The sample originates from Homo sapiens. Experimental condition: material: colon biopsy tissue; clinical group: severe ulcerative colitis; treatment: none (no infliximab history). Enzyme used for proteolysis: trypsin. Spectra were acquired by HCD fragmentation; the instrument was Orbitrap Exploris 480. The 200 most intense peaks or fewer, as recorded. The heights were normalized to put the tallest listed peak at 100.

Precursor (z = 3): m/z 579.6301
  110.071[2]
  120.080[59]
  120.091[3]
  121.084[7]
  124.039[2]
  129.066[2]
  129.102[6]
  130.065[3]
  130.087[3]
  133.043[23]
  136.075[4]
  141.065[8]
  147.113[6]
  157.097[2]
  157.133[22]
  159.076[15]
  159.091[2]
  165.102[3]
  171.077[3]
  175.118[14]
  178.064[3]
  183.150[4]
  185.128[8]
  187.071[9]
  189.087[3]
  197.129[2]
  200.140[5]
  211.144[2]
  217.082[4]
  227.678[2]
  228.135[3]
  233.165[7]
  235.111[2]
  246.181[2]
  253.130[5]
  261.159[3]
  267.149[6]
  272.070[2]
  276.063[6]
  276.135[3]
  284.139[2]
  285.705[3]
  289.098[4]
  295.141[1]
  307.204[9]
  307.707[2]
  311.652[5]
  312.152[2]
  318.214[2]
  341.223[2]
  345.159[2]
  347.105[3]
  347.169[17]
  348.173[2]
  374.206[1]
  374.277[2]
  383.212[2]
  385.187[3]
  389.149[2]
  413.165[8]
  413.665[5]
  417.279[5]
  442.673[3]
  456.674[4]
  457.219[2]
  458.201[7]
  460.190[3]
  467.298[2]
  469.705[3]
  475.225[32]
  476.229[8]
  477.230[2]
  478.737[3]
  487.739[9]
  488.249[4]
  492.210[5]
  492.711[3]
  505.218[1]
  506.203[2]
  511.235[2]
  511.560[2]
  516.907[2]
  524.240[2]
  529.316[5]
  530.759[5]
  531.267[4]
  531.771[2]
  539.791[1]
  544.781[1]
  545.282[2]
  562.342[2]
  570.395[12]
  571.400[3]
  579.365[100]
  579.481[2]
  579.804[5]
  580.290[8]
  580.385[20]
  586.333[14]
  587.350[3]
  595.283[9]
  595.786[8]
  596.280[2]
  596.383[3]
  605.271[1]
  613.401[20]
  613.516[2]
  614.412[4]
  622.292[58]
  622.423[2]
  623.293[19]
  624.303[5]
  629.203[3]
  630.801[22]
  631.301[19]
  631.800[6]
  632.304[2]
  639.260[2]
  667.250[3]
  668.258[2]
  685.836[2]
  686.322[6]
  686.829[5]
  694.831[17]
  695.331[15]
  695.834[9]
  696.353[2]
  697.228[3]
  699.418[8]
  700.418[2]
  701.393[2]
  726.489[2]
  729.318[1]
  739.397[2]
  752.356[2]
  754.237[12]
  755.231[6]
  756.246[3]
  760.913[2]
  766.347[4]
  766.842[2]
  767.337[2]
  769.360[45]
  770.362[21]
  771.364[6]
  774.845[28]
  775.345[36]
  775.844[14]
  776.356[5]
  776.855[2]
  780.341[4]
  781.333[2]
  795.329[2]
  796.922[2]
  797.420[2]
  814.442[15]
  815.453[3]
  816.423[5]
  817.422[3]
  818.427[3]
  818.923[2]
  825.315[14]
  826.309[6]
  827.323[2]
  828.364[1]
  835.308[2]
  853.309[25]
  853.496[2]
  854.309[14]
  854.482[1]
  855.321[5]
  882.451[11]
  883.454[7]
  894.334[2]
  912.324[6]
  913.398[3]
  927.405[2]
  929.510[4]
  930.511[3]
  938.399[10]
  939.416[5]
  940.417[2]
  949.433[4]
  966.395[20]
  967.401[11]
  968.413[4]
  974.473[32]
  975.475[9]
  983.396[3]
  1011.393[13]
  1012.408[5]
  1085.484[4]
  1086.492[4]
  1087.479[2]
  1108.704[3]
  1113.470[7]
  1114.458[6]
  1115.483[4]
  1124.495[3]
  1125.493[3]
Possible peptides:
  TDDC(+57.02)HPWVLPVVK(+43.01)K (40%)
Peak identities: imm C(cam) (133.043), y5+ (613.401), b8+ (1011.393), y5++ (307.204), b7+ (912.324), y1+ (147.113), y1-H2O+ (129.102), y3+ (417.279), b2+ (217.082), b7++ (456.674), a2+ (189.087), y5-NH3+ (596.383), b5+ (629.203), y1-NH3+ (130.087), b9+ (1124.495), y9+ (1108.704), b9+ M+1 (1125.493), y2+ (318.214), y12++ (760.913), y5++ M+1 (307.707), imm H (110.071), b8++ (506.203), b7-H2O+ (894.334), y6+ (726.489), imm W (159.091)